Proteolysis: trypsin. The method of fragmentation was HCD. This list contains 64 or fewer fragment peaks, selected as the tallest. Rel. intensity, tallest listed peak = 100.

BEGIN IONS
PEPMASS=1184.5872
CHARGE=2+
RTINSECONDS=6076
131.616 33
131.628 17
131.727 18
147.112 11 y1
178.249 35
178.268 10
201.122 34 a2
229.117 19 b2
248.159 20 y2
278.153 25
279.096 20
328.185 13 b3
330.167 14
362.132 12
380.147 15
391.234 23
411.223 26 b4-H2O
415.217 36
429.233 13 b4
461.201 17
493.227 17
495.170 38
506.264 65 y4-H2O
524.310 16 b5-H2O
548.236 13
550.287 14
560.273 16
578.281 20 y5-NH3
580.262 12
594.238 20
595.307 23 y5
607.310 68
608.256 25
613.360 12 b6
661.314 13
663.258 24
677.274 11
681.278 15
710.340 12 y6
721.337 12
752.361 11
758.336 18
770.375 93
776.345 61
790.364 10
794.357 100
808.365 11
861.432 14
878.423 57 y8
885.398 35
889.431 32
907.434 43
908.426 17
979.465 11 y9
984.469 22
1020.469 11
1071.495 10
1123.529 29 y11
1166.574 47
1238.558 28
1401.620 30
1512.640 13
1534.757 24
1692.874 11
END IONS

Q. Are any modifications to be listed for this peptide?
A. No.

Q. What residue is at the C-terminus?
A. Lysine (K).

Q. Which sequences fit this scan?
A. DIVTLANLQYNGSTPADAFETK
Match probability: 99%
Lower-ranked matches: none

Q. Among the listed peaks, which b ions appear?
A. b2, b3, b4 and b6.

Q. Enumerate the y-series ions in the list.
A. y1, y2, y5, y6, y8, y9 and y11.

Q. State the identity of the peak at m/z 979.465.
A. m/z 979.465 corresponds to y9, i.e. the last 9 residues (TPADAFETK), charge 1+.